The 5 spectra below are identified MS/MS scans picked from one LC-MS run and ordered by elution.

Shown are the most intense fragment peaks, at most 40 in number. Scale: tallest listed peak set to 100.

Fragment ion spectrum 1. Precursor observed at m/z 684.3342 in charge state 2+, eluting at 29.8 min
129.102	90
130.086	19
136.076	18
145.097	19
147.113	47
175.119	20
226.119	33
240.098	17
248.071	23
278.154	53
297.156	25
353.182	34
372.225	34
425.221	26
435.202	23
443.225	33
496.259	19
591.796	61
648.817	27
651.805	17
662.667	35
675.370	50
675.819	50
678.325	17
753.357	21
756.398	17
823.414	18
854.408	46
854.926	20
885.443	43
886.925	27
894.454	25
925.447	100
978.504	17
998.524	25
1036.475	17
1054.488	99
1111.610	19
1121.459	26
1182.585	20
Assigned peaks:
y1-H2O 129.102
y1-NH3 130.086
y1 147.113
y2 278.154
b3-NH3 297.156
y3 425.221
b4 443.225
y4 496.259
y10++ 591.796
y11++ 648.817
prec-NH3++ 675.819
y6 753.357
y7 854.408
y8 925.447
y9-H2O 1036.475
y9 1054.488
y10 1182.585
Interpretation: ANKEATQEAFMK - secure, 99%
Backbone bonds with an ion: 10 of 11

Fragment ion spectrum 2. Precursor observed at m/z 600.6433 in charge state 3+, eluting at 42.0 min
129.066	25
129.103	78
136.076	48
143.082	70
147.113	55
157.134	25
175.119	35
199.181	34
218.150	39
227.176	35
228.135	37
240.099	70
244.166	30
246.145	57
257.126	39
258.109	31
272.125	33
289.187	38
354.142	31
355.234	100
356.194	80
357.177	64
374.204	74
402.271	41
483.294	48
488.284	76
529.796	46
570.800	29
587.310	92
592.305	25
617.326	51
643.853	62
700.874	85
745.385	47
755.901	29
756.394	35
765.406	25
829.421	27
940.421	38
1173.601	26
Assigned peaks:
y1-H2O 129.103
b2 143.082
y1 147.113
y2 218.150
b3 272.125
y3 289.187
internal-QNL 356.194
y4 402.271
y10++ 529.796
y11++ 587.310
y12++ 643.853
y13++ 700.874
y14-H2O++ 755.901
y14-NH3++ 756.394
y15++ 829.421
Interpretation: AAEQNLDNDEGLKIAAK - secure, 99%
Backbone bonds with an ion: 10 of 16

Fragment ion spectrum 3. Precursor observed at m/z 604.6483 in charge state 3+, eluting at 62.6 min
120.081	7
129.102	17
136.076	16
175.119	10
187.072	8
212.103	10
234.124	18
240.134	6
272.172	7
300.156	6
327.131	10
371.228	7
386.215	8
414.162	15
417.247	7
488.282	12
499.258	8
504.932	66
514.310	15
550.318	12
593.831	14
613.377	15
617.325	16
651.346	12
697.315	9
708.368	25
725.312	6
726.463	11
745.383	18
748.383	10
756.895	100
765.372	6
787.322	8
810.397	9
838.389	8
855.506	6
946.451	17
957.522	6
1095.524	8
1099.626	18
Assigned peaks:
Imm-F 120.081
y1 175.119
b2 187.072
internal-PN 212.103
y2 272.172
b3 300.156
internal-PND 327.131
y3 386.215
internal-PNDS 414.162
y13+++ 504.932
y4 514.310
y9++ 550.318
y10++ 593.831
y5 613.377
y11++ 651.346
y12++ 708.368
y6 726.463
y13-NH3++ 748.383
y13++ 756.895
y7 855.506
y9 1099.626
Interpretation: ADIPNDSPFQ(+0.98)IVKNPR - secure, 99%
Backbone bonds with an ion: 13 of 15

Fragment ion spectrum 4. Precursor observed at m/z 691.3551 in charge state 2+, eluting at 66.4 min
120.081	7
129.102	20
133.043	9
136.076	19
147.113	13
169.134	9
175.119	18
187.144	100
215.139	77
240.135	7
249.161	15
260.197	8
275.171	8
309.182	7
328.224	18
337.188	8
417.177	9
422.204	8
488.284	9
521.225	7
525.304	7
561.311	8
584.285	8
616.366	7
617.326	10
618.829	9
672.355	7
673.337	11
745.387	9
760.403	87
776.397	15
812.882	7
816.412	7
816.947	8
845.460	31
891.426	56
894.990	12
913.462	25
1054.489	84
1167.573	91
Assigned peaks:
y1-H2O 129.102
Imm-C(cam) 133.043
Imm-Y 136.076
y1 147.113
a2 187.144
b2 215.139
y2 260.197
b3 328.224
y10++ 584.285
y6 616.366
y7 776.397
y8 891.426
y9 1054.489
y10 1167.573
Interpretation: TIIYDC(+57.02)EGLGLK - secure, 99%
Backbone bonds with an ion: 7 of 11

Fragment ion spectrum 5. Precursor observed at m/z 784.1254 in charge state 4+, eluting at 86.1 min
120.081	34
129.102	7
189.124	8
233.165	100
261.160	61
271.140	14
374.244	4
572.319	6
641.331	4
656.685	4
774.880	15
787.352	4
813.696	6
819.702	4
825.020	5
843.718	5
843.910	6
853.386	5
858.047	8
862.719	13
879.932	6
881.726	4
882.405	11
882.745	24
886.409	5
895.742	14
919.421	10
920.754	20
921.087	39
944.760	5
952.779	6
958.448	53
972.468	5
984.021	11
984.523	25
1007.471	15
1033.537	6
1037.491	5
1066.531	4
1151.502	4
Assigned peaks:
Imm-F 120.081
y2 189.124
a2 233.165
b2 261.160
b3 374.244
y5 572.319
y11++ 641.331
y14++ 843.910
b14-H2O++ 853.386
y22+++ 882.405
y22+++ isotope 882.745
y23+++ 920.754
y23+++ isotope 921.087
y24+++ 958.448
y16++ 972.468
y25+++ 1007.471
y9 1066.531
Interpretation: LFLDGEEEKEWAFEESKIDEHHFVAV - probable, 90%
Backbone bonds with an ion: 10 of 25

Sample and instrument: Species sampled: Homo sapiens. The technique used to fragment the peptides was HCD.